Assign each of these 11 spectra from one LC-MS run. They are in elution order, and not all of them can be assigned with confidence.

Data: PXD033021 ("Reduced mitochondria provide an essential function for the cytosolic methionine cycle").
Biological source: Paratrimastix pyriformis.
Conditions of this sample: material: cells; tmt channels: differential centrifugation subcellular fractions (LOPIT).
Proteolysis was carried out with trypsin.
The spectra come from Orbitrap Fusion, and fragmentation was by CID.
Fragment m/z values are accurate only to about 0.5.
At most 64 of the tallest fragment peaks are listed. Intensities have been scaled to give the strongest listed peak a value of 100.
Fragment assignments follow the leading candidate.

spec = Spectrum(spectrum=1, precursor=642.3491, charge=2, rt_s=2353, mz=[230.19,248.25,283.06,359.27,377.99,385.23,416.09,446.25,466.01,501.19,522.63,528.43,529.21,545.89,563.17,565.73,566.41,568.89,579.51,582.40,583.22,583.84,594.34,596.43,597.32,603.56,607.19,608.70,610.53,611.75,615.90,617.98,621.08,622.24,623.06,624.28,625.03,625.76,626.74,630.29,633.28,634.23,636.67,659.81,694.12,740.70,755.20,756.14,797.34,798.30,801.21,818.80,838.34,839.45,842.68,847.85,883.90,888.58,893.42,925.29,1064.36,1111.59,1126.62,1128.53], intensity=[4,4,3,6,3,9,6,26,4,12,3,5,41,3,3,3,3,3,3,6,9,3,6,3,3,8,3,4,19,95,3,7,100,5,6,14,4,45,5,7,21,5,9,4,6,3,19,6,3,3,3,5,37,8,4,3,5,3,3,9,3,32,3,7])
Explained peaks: nothing assigned
Matches: unknown

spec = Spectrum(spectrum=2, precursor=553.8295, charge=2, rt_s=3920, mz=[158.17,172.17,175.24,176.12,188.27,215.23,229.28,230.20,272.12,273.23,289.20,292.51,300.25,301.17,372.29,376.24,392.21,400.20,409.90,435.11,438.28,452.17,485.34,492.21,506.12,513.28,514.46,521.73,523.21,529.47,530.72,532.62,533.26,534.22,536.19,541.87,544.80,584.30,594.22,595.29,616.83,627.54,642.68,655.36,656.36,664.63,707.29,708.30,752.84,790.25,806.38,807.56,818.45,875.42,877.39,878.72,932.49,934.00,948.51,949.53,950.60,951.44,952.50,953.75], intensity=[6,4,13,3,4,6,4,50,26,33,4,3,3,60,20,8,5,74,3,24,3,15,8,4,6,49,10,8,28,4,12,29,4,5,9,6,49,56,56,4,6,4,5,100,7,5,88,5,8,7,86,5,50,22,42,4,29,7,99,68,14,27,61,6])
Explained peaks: 175.24 y1 | 289.20 y3 | 452.17 y4 | 523.21 y5 | 594.22 y6 | 707.29 y7 | 806.38 y8 | 301.17 b1 | 400.20 b2 | 513.28 b3 | 584.30 b4 | 655.36 b5 | 818.45 b6 | 875.42 b7 | 932.49 b8 | 272.12 y3-NH3 | 435.11 y4-NH3 | 506.12 y5-NH3 | 273.23 a1 | 372.29 a2 | 485.34 a3 | 544.80 precursor-H2O²⁺ | 514.46 b3 isotope | 595.29 y6 isotope | 656.36 b5 isotope | 708.30 y7 isotope | 807.56 y8 isotope
Matches:
  [TMT6plex]-AVIAAYGGR	strong, 90%
Error: -0.2 ppm | Matched intensity: 63%

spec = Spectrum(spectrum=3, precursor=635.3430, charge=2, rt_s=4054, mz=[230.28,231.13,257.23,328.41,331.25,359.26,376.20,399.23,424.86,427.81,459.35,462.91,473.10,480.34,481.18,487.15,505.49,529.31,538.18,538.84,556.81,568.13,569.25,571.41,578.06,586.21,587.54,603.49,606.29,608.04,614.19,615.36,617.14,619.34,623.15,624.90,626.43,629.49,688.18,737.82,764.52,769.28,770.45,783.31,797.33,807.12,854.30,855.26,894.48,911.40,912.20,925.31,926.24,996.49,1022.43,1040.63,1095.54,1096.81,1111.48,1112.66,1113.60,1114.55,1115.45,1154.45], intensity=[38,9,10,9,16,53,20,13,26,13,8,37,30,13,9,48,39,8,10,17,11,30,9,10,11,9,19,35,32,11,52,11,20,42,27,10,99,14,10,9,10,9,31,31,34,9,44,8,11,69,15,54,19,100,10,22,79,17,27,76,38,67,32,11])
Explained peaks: 473.10 y5 | 783.31 y7 | 911.40 y8 | 359.26 b1 | 487.15 b2 | 797.33 b4 | 854.30 b5 | 925.31 b6 | 996.49 b7 | 1095.54 b8 | 617.14 b3-NH3 | 331.25 a1 | 606.29 a3 | 769.28 a4 | 626.43 precursor-H2O²⁺ | 855.26 b5 isotope | 926.24 b6 isotope
Matches:
  [TMT6plex]-EQFYGAAVR	strong, 95%
Error: -0.1 ppm | Matched intensity: 43% | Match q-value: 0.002

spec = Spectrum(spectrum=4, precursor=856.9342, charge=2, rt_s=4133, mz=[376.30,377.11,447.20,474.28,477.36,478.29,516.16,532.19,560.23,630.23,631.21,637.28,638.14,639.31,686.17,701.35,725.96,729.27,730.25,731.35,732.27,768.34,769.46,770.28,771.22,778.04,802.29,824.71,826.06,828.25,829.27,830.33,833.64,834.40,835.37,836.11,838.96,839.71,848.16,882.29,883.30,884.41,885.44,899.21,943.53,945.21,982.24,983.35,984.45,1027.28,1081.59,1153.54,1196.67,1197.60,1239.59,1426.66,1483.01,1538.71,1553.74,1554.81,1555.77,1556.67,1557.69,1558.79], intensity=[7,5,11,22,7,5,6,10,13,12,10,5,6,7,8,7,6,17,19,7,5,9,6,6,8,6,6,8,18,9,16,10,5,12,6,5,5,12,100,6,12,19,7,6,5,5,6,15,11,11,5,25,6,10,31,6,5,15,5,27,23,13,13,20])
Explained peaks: 474.28 y4 | 1153.54 y10 | 1426.66 y12 | 447.20 b2 | 560.23 b3 | 1239.59 b9 | 1538.71 b12 | 639.31 b4-H2O | 532.19 a3 | 848.16 precursor-H2O²⁺
Matches:
  [TMT6plex]-GC[Carbamidomethyl]LPNQQPDLADR	strong, 85%
Error: +1.4 ppm | Matched intensity: 32% | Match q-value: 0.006

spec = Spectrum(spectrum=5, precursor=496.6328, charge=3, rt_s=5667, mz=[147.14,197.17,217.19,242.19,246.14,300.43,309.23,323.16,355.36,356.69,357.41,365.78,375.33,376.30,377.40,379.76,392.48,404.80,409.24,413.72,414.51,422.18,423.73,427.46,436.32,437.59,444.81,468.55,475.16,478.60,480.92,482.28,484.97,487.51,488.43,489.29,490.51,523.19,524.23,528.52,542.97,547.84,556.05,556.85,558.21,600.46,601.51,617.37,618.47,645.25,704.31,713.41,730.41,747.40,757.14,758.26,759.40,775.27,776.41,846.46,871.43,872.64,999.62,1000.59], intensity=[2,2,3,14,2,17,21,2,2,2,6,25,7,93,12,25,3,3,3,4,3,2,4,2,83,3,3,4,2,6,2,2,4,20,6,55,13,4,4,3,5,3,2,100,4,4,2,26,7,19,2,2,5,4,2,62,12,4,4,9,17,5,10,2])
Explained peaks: 376.30 y1 | 489.29 y2 | 617.37 y3 | 309.23 y3²⁺ | 730.41 y4 | 365.78 y4²⁺ | 645.25 b4 | 323.16 b4²⁺ | 758.26 b5 | 379.76 b5²⁺ | 871.43 b6 | 436.32 b6²⁺ | 999.62 b7 | 556.85 b8²⁺ | 377.40 y1 isotope | 618.47 y3 isotope | 759.40 b5 isotope | 1000.59 b7 isotope
Matches:
  [TMT6plex]-GENDILQIK[TMT6plex]	strong, 95%
Error: +0.3 ppm | Matched intensity: 73% | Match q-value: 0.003

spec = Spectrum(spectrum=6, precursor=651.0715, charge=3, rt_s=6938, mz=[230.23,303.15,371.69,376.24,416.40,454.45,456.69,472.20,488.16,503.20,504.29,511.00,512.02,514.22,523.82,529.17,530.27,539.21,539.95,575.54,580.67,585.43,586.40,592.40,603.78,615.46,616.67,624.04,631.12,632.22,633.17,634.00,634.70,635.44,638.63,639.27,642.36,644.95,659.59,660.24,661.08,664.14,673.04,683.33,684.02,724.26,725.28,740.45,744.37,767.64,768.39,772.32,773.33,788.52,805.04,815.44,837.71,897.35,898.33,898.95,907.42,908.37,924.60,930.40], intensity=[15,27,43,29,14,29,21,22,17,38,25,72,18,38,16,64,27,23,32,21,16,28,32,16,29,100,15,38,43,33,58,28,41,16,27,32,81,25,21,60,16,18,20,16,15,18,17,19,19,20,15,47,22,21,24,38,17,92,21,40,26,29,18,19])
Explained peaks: 376.24 y1 | 586.40 y3 | 514.22 y7²⁺ | 635.44 y9²⁺ | 740.45 y11²⁺ | 805.04 y12²⁺ | 472.20 b2 | 585.43 b3 | 924.60 b6 | 683.33 b10²⁺ | 788.52 b12²⁺
Matches:
  [TMT6plex]-IEIPLEGIDRPIK[TMT6plex]	strong, 90%
Error: +0.4 ppm | Matched intensity: 14% | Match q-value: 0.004

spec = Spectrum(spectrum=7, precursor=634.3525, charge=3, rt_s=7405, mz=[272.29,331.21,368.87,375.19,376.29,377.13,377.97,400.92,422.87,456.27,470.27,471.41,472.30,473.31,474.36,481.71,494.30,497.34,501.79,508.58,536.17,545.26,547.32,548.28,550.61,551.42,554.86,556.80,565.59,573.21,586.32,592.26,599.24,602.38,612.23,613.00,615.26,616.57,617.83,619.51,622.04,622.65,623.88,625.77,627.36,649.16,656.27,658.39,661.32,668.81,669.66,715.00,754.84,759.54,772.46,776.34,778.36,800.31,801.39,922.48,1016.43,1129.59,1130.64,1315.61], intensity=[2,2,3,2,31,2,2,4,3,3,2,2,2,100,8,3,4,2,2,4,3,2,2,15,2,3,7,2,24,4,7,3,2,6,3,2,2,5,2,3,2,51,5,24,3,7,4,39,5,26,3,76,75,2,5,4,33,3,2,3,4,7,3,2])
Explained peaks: 376.29 y1 | 473.31 y2 | 586.32 y3 | 772.46 y4 | 616.57 y9²⁺ | 573.21 b3 | 1016.43 b8 | 1129.59 b9 | 565.59 b9²⁺ | 1315.61 b10 | 658.39 b10²⁺ | 715.00 b11²⁺ | 456.27 y2-NH3 | 754.84 b12-H2O²⁺ | 545.26 a3 | 377.13 y1 isotope | 474.36 y2 isotope | 1130.64 b9 isotope
Matches:
  [TMT6plex]-DIDPGSSDIWIPK[TMT6plex]	strong, 95%
Error: +0.5 ppm | Matched intensity: 59% | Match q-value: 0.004

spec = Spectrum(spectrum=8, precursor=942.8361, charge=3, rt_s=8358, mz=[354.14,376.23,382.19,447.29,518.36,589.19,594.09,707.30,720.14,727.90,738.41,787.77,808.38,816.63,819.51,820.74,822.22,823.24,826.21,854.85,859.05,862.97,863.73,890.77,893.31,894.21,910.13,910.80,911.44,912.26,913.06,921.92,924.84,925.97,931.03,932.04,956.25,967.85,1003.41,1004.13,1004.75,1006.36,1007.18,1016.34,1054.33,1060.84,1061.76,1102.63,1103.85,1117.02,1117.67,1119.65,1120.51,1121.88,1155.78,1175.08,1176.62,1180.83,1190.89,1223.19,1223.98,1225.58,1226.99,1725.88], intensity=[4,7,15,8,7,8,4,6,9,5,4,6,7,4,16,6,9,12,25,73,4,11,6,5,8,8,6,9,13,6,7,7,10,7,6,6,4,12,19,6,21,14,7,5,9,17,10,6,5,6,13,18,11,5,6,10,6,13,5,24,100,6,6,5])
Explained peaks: nothing assigned
Matches: unidentified

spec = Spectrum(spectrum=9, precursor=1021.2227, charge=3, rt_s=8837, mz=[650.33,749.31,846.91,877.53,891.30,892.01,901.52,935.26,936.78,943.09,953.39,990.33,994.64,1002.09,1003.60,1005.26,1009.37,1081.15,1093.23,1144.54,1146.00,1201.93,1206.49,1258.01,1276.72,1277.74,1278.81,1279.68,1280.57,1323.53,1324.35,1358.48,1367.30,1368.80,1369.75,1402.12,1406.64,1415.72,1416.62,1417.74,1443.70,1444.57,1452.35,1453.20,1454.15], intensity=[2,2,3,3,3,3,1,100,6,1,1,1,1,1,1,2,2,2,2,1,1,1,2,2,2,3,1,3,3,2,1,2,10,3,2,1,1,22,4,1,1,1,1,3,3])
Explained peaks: nothing assigned
Matches: not identified

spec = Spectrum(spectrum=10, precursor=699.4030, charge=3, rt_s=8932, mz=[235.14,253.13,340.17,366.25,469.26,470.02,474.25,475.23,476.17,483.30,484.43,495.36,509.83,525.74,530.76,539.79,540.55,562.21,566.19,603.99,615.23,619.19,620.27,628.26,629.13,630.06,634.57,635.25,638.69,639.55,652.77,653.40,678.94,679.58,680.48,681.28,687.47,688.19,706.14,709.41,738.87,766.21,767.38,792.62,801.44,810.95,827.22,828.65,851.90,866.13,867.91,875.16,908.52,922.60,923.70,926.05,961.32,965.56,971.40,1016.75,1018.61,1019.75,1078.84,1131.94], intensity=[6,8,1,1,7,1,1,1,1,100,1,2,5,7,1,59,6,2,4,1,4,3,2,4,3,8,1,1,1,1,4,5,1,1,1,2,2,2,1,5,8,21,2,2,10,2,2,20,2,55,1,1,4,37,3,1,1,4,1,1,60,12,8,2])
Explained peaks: nothing assigned
Matches: no reliable match

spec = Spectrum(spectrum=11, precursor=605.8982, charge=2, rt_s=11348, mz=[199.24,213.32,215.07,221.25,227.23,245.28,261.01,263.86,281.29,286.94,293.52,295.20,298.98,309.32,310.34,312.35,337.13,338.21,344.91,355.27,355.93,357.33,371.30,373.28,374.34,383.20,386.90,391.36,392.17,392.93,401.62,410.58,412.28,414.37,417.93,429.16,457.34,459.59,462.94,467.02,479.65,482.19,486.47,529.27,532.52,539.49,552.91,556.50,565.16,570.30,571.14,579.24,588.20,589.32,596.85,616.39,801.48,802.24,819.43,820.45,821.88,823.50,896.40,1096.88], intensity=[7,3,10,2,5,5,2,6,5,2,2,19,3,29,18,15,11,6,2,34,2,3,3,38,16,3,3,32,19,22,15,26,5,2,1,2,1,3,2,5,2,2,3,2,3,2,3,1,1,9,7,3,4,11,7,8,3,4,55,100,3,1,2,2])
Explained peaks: nothing assigned
Matches: unassigned